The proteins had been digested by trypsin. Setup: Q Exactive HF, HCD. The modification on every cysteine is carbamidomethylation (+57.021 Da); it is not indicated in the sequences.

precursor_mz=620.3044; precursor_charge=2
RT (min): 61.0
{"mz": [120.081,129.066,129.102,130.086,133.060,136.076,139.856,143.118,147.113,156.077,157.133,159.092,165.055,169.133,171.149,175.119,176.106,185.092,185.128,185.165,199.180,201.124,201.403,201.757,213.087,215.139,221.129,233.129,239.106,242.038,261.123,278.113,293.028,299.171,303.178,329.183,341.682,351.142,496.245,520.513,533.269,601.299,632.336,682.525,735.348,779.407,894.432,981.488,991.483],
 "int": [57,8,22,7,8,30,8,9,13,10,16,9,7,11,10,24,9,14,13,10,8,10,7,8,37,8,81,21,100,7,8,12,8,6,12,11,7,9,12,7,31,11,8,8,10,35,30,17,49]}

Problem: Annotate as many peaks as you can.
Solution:
221.13 a2
120.08 F immonium
991.48 y9
779.41 y7
533.27 y5
894.43 y8
175.12 y1
496.25 y9(2+)
303.18 y3
632.34 y6

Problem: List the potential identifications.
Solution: TFPDFVTEGAR
Probability: 99%

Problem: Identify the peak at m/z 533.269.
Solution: For m/z 533.269, the assignment is y5: the last 5 residues (TEGAR), charge 1+.

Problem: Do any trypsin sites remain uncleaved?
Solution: None present.

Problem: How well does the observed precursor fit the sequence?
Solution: Against the calculated m/z of 620.3039, the error is +0.9 ppm.

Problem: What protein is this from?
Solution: Aurora kinase A (AURKA, O14965), residues 347 to 357.